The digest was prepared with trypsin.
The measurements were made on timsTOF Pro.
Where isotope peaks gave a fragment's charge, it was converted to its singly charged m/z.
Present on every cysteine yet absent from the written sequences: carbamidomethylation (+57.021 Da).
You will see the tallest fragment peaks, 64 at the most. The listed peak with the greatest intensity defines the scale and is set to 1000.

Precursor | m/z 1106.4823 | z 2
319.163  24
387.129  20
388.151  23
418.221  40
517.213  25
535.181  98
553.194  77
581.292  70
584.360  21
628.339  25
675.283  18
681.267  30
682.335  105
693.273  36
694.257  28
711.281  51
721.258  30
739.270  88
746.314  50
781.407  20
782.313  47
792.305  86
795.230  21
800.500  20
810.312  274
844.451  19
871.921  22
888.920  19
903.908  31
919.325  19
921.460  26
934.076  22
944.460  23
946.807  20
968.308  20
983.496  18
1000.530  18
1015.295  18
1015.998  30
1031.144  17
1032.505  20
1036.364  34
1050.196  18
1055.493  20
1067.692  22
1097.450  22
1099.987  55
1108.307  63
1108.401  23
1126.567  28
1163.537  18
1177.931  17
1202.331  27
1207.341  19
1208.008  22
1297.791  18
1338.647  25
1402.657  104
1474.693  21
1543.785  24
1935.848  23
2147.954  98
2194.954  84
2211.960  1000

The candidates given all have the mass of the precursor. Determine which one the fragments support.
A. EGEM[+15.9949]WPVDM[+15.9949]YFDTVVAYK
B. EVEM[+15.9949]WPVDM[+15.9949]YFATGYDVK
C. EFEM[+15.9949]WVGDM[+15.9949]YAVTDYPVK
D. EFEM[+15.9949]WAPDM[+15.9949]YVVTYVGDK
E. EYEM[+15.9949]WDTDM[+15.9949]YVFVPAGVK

D

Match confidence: very high, 99%
What each peak is:
y3: 319.16
y5: 581.29
y6: 682.34
y7: 781.41
y12: 1402.66
y15^2: 903.91
y16: 1935.85
b4: 553.19
b5: 739.27
b6: 810.31
y12-CH4SO: 1338.65
b3-H2O: 388.15
b4-H2O: 535.18
b5-H2O: 721.26
b6-CH4SO: 746.31
b6-H2O: 792.31
a5: 711.28
a6: 782.31
p: 2211.96